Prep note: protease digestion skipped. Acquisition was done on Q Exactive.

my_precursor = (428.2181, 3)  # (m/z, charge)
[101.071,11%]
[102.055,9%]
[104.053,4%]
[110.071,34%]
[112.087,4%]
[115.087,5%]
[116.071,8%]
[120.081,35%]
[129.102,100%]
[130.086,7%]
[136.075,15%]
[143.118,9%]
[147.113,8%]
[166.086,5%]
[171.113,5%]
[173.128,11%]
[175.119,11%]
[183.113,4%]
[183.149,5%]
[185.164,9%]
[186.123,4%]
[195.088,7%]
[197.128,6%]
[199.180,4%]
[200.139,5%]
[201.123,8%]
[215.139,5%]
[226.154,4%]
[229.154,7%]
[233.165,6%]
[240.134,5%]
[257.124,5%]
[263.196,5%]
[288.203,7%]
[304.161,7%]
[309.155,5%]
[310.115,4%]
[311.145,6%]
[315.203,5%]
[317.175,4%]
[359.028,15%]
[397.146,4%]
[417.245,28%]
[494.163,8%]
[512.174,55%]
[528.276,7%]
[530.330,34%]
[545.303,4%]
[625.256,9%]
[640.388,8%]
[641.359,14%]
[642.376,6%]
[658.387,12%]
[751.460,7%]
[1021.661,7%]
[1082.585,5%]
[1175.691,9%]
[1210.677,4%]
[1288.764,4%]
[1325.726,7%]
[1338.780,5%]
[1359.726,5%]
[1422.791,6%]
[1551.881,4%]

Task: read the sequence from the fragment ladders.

For the precursor at m/z 428.2181 in charge state 3+, the neutral mass is 1281.632 Da.

y series from the C-terminal end, starting value H2O + H+ (19.018):
y2 288.203: +269.185 = a gap consistent with L/I + R
y3 417.245: +129.042 = E
y4 530.330: +113.085 = L/I
y5 658.387: +128.057 = Q
Remaining mass between the last y ion and MH+: 624.25 = a stretch that the mass alone does not identify

Here is the b series, read from the N-terminus and starting from a proton (1.007):
b2 195.088: +194.081 = a gap consistent with G + H
b3 310.115: +115.027 = D
b4 397.146: +87.031 = S
b5 512.174: +115.028 = D
b6 625.256: +113.082 = L/I

That gives [194.081]DSDLQLE[269.185]; these steps do not settle the rest. Each L may be isoleucine.

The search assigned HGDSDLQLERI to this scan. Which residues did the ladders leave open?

The gap of 194.081 is HG, calculated 194.080.
The gap of 269.185 is RI, calculated 269.185.
Whole peptide: calculated 1281.631 Da, measured 1281.632.

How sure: 99%
Annotated peaks:
Imm-Q	101.071
Imm-E	102.055
Imm-H	110.071
Imm-R-NH3	112.087
b(2)	195.088
y(2)	288.203
b(3)	310.115
b(4)	397.146
y(3)	417.245
b(5)-H2O	494.163
b(5)	512.174
y(4)	530.330
b(6)	625.256
y(5)-NH3	641.359
y(5)	658.387